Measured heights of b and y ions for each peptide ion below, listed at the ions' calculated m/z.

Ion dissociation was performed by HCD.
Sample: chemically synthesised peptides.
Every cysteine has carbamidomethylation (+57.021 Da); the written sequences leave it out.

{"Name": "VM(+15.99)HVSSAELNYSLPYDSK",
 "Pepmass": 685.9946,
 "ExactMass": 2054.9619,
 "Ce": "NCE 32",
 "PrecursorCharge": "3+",
 "mz_values": [147.113, 234.145, 247.111, 305.148, 349.172, 361.690, 364.673, 384.170, 429.195, 483.238, 485.737, 512.235, 542.758, 543.759, 570.270, 609.288, 624.290, 657.302, 700.341, 722.372, 728.340, 809.404, 857.382, 970.466, 972.467, 1084.509, 1086.510],
 "intensity_values": [4.00, 14.00, 2.00, 5.00, 13.00, 1.00, 2.00, 8.00, 8.00, 12.00, 4.00, 7.00, 4.00, 1.00, 5.00, 100.00, 4.00, 3.00, 2.00, 21.00, 10.00, 38.99, 37.99, 11.00, 18.99, 10.00, 11.00],
 "ann": ["y1", "y2", "b2", "y5^2", "y3", "y6^2", "b7^2", "b3", "b8^2", "b4", "b9^2", "y4", "b10^2", "y9^2", "b5", "y5", "b11^2", "b6", "y12^2", "y6", "b7", "y7", "b8", "b9", "y8", "b10", "y9"]}

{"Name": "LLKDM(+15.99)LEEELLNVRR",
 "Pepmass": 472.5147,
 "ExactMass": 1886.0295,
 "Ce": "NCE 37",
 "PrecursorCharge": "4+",
 "mz_values": [175.119, 215.648, 227.175, 272.669, 329.211, 331.220, 385.753, 430.288, 450.275, 470.297, 514.796, 544.331, 554.294, 579.317, 591.989, 617.333, 635.859, 657.415, 709.377, 730.417, 766.891, 770.500, 830.938, 899.542, 1028.585],
 "intensity_values": [59.08, 1.52, 15.15, 7.57, 21.22, 3.03, 51.51, 4.54, 50.00, 7.57, 100.00, 15.15, 31.81, 59.08, 4.54, 16.66, 46.97, 12.12, 19.70, 4.54, 31.81, 4.54, 3.03, 3.03, 1.52],
 "ann": ["y1", "y3^2", "b2", "y4^2", "y5^2", "y2", "y6^2", "y3", "y7^2", "b4", "y8^2", "y4", "y13^3", "y9^2", "y14^3", "b5", "y10^2", "y5", "y11^2", "b6", "y12^2", "y6", "y13^2", "y7", "y8"]}

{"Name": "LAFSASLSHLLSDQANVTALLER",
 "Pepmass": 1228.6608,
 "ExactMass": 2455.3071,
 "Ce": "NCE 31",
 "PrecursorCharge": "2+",
 "mz_values": [175.119, 304.162, 417.246, 530.330, 577.298, 702.414, 840.457, 883.973, 914.473, 915.526, 984.031, 1027.557, 1114.621, 1136.600, 1140.641, 1229.648, 1316.680, 1342.700, 1429.765, 1542.849, 1679.907, 1766.940],
 "intensity_values": [12.50, 12.50, 6.25, 12.50, 12.50, 25.00, 25.00, 25.00, 31.25, 12.50, 18.75, 62.50, 62.50, 31.25, 31.25, 25.00, 93.75, 18.75, 100.00, 81.25, 43.75, 37.50],
 "ann": ["y1", "y2", "y3", "y4", "b6", "y6", "y15^2", "y16^2", "b9", "y8", "y18^2", "b10", "y10", "y21^2", "b11", "y11", "y12", "b13", "y13", "y14", "y15", "y16"]}

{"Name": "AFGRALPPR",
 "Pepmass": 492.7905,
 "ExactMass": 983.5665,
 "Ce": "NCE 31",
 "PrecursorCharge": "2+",
 "mz_values": [175.119, 219.113, 272.172, 276.134, 308.682, 355.227, 357.208, 369.224, 383.738, 432.235, 457.272, 482.309, 503.272, 553.346, 616.357, 713.409, 810.462],
 "intensity_values": [85.99, 14.00, 25.00, 2.00, 8.00, 3.00, 18.99, 68.99, 13.00, 23.00, 18.01, 23.00, 12.00, 48.00, 100.00, 7.00, 15.00],
 "ann": ["y1", "b2", "y2", "b3", "b6^2", "y6^2", "b7^2", "y3", "y7^2", "b4", "y8^2", "y4", "b5", "y5", "b6", "b7", "b8"]}

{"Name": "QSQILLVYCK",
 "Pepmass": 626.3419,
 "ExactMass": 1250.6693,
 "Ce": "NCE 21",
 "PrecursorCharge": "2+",
 "mz_values": [147.113, 216.098, 307.143, 344.156, 457.241, 470.207, 518.797, 562.313, 569.275, 682.359, 782.477, 795.443, 908.527, 945.540, 1036.586, 1105.571, 1123.618],
 "intensity_values": [10.00, 16.00, 18.01, 13.00, 15.00, 87.01, 7.00, 2.00, 85.99, 100.00, 13.00, 91.99, 33.01, 3.00, 22.00, 3.00, 8.00],
 "ann": ["y1", "b2", "y2", "b3", "b4", "y3", "y8^2", "y9^2", "y4", "y5", "b7", "y6", "y7", "b8", "y8", "b9", "y9"]}

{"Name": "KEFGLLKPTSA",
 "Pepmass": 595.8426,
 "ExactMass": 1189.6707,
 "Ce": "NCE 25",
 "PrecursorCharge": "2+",
 "mz_values": [177.087, 258.145, 278.135, 375.187, 405.213, 457.279, 462.235, 467.274, 503.282, 507.803, 531.795, 551.319, 575.319, 616.366, 688.403, 729.451, 786.472, 816.498, 913.551, 933.540, 1014.598, 1062.583],
 "intensity_values": [8.00, 20.00, 3.00, 91.99, 21.00, 5.00, 5.00, 3.00, 43.99, 24.00, 2.00, 28.00, 38.99, 38.99, 50.98, 9.00, 37.01, 79.00, 3.00, 100.00, 6.00, 75.00],
 "ann": ["y2", "b2", "y3", "y4", "b3", "b8^2", "b4", "y9^2", "y5", "b9^2", "y10^2", "b10^2", "b5", "y6", "b6", "y7", "y8", "b7", "b8", "y9", "b9", "y10"]}

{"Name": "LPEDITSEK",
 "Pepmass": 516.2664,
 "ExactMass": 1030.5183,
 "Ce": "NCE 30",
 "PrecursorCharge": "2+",
 "mz_values": [147.113, 211.144, 340.187, 363.187, 455.214, 459.724, 464.235, 568.298, 577.319, 692.346, 821.389, 918.441],
 "intensity_values": [5.00, 5.00, 1.00, 2.00, 3.00, 100.00, 4.00, 1.00, 3.00, 11.00, 18.99, 21.00],
 "ann": ["y1", "b2", "b3", "y3", "b4", "y8^2", "y4", "b5", "y5", "y6", "y7", "y8"]}